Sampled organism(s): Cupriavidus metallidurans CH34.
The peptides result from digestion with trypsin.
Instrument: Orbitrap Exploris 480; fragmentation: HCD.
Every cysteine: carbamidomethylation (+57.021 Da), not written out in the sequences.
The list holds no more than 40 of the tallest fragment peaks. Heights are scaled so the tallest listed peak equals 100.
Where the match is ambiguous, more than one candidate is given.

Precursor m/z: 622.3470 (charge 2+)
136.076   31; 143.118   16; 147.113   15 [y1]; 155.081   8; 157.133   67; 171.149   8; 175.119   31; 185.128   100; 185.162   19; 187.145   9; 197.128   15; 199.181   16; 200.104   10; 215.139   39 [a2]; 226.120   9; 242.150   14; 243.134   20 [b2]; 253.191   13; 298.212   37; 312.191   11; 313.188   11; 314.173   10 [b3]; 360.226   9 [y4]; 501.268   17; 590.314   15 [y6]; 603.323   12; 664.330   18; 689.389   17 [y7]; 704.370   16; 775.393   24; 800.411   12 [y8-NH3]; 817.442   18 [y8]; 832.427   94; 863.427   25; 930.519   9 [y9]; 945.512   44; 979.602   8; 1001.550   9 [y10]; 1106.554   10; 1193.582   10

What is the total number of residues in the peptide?
12 residues in total.

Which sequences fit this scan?
ELALQVTEAAAK
How sure: confident
Runners-up: none found

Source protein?
ATP-dependent RNA helicase (rhlE2, Q1LK85), residues 149 to 160.